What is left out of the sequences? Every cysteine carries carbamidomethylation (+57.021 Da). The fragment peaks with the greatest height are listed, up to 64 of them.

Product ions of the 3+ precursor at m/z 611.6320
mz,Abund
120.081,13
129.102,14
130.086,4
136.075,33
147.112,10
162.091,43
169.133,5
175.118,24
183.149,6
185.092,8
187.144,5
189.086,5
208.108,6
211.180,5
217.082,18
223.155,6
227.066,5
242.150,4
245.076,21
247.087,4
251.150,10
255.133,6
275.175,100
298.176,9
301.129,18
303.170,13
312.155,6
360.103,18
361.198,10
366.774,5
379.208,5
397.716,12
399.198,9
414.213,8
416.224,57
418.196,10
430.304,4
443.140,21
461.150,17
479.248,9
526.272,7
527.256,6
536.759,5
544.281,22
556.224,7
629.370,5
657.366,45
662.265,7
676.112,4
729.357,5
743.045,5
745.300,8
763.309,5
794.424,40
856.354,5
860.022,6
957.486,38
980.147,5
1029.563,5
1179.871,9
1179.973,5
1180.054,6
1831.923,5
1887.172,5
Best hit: [+26.0157]-YLDEDTIYHLQPSGR
ID confidence: fairly confident
Monoisotopic mass: 1831.8741 Da | Mass error: +0.1 ppm | Explained intensity: 75% | Protein match: S-adenosylmethionine synthase isoform type-2 (MAT2A, P31153) | Protein's organism: Homo sapiens | Neutral mass: 1831.874 Da | Order taken from the database: Y1-L2, E4-D5, P12-G14
Annotated peaks: 175.118 is y1, 416.224 is y4, 544.281 is y5, 657.366 is y6, 794.424 is y7, 397.716 is y7^2, 957.486 is y8, 479.248 is y8^2, 303.170 is b2, 418.196 is b3, 662.265 is b5, 763.309 is b6, 399.198 is y4-NH3, 526.272 is y5-H2O, 527.256 is y5-NH3, 745.300 is b6-H2O, 162.091 is a1, 275.175 is a2, 185.092 is PS internal, 189.086 is DT-CO internal, 217.082 is DT internal, 223.155 is HL-CO internal, 227.066 is DE-H2O internal, 242.150 is LQ internal, 245.076 is DE internal, 251.150 is HL internal, 301.129 is YH internal, 360.103 is DED internal, 379.208 is HLQ internal, 414.213 is IYH internal, 461.150 is DEDT internal, 136.075 is imm(Y)

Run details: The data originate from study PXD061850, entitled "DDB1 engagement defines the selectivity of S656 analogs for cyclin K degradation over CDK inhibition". Sample origin: Homo sapiens. Recorded for this sample: strain: OCI-AML5; material: cells. Digestion: trypsin. Fragmentation: HCD; instrument: Q Exactive HF.